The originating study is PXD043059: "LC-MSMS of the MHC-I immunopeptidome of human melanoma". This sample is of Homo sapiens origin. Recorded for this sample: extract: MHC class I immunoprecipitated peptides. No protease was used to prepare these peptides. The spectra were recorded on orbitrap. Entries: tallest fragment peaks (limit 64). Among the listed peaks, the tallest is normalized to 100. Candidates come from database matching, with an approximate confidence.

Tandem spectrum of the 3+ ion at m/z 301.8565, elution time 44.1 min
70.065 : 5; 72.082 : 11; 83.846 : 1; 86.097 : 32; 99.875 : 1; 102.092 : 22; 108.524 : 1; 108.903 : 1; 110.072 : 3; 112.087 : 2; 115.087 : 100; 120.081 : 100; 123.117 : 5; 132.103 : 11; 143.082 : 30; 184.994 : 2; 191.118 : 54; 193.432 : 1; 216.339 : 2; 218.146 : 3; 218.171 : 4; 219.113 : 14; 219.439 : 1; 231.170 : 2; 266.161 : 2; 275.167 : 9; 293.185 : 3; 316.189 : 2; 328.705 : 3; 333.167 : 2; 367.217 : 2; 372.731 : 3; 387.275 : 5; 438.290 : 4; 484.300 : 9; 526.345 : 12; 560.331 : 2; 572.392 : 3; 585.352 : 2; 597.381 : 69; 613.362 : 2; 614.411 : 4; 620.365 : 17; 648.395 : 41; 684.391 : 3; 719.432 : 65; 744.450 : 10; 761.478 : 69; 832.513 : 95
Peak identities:
132.10: y1 +L
231.17: y2 +V
387.28: y3 +R
614.41: y5 +AR
761.48: y6 +F
832.51: y7 +A
143.08: b2 +AA
526.35: y4-NH3
597.38: y5-NH3
744.45: y6-NH3
372.73: y6-NH3^2
115.09: a2
191.12: AF-CO internal
219.11: AF internal
72.08: V immonium
86.10: L/I immonium
112.09: R-NH3 immonium
120.08: F immonium
Assignment: AAFARRVL
Certainty: firm, 99%
Also possible: none close
Modifications: none; Formula: C41H70N14O9; Precursor mass error: +2.9 ppm; Intensity explained: 74%; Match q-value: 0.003; Source protein: E3 ubiquitin-protein ligase TRIM56 (TRIM56, Q9BRZ2); Position in protein: 306-313; Taxon: Homo sapiens; Stretches of unproven order: A4-R5